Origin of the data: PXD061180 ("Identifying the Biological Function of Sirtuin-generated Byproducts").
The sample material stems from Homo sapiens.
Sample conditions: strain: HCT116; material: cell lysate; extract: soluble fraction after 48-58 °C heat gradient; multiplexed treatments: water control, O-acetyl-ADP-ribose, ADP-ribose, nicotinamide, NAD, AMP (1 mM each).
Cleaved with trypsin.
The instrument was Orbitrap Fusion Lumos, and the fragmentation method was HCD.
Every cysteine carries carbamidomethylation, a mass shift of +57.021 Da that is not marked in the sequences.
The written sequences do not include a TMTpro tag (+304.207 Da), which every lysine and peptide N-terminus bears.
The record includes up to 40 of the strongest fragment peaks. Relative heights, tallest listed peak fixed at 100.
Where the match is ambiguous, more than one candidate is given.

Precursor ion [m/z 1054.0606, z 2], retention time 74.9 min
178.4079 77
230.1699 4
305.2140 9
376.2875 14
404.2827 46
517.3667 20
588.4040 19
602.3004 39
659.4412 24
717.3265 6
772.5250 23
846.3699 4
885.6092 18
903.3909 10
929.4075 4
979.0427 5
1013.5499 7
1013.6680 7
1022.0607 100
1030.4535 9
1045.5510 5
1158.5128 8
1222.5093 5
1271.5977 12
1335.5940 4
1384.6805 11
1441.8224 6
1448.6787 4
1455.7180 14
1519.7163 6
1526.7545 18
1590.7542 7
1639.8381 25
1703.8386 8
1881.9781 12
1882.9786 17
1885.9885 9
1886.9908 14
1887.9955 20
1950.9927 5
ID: VIAALLQTM[Oxidation]EDQGNQR (prob. 99%)
Mods: oxidation on M9
Molecular formula: C82[13C]7H152N24[15N]2O30S
Theoretical neutral mass: 2106.1064 Da
Protein's organism: Homo sapiens
Measured neutral mass: 2106.107 Da
Peak labels: 305.2140 intact tag | 376.2875 a1 | 404.2827 b1 | 517.3667 b2 | 588.4040 b3 | 602.3004 y5 | 659.4412 b4 | 717.3265 y6 | 772.5250 b5 | 846.3699 y7 | 885.6092 b6 | 929.4075 y8-CH4SO | 1013.6680 b7 | 1022.0607 precursor-CH4SO++ | 1030.4535 y9-CH4SO | 1045.5510 precursor-NH3++ | 1158.5128 y10-CH4SO | 1222.5093 y10 | 1271.5977 y11-CH4SO | 1335.5940 y11 | 1384.6805 y12-CH4SO | 1441.8224 b11-CH4SO | 1448.6787 y12 | 1455.7180 y13-CH4SO | 1519.7163 y13 | 1526.7545 y14-CH4SO | 1590.7542 y14 | 1639.8381 y15-CH4SO | 1703.8386 y15